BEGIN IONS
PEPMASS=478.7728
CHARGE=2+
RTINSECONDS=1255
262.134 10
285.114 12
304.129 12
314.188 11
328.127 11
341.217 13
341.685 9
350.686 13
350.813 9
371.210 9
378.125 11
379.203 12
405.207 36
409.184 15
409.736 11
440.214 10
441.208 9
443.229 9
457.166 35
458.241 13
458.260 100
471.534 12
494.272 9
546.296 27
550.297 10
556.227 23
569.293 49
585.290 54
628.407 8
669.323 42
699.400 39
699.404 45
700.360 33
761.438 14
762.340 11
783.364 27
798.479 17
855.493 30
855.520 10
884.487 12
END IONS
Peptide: TGVIQPVDK
Assignment confidence: near certain, 99%
Lower-ranked matches: nothing close
PTMs: none | Formula: C42H73N11O14 | Monoisotopic mass: 955.5338 Da | Protein match: Cysteine desulfurase (CCNA_01941, A0A0H3CAQ6) | Location: 151-159 | Observed mass: 955.531 Da | Termini: one end was not made by the enzyme
Peak assignments: {"y4+": 458.260, "y6+": 699.404, "y7+": 798.479, "y8+": 855.493, "y5-NH3+": 569.293, "int(VIQ)": 341.217, "int(QPVD)": 440.214}

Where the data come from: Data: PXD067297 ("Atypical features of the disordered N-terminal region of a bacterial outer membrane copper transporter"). Organism(s): Caulobacter vibrioides NA1000. The sample: strain: NA1000; medium: PYE. Digestion of the proteins employed trypsin. MS instrument: timsTOF Pro.